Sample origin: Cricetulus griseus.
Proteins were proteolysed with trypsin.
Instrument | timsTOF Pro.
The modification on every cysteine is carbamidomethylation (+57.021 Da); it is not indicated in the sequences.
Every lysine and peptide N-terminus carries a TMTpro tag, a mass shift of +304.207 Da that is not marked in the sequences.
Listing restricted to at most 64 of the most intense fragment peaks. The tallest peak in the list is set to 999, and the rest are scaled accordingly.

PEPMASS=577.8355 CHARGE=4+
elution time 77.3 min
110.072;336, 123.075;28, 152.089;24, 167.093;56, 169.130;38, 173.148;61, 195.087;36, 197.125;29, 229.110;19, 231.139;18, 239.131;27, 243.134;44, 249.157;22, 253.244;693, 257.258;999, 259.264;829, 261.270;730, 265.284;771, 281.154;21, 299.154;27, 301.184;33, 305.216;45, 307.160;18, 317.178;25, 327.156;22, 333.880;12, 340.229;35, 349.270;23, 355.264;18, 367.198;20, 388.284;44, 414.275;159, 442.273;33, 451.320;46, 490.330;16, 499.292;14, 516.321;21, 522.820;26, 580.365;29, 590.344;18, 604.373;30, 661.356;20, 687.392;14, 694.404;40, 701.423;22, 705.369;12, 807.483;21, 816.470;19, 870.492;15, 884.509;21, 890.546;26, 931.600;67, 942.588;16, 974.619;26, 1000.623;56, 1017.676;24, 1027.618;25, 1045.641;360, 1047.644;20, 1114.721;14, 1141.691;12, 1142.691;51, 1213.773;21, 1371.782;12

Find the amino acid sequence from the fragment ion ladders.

With m/z 577.8355 and charge 4+, the precursor has a neutral mass of 2307.313 Da.

Starting from water plus a proton (19.018), the y series reads from the C-terminus:
y1 451.320: +432.302 = K(+304.21)
y2 580.365: +129.045 = E
y3 694.404: +114.039 = N
y4 807.483: +113.079 = L/I
From the final y ion to the full peptide (MH+): 1500.84 = an unread stretch

For the b series, read from the N-terminus and start from a proton (1.007):
b1 442.273: +441.266 = H with the terminal +304.21
b2 499.292: +57.019 = G
b3 931.600: +432.308 = K(+304.21)
b4 1045.641: +114.041 = N
b5 1142.691: +97.050 = P

Across the two ladders, b 1142.691 to the complement of y 807.483: 359.15 = an unread stretch

Result: HGKNP{359.15}LNEK, incomplete where a mass is shown. Any L could be I.

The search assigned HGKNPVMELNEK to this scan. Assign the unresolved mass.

359.15: VME, 359.151 by calculation
Its calculated mass is 2307.319 Da, and the precursor gives 2307.313.

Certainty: high
Annotated peaks: imm(H) (110.072), intact tag (305.216), a1 (414.275), b1 (442.273), y1 (451.320), b2 (499.292), y2 (580.365), y3 (694.404), y4 (807.483), b3 (931.600), b4-H2O (1027.618), b4 (1045.641), b5 (1142.691)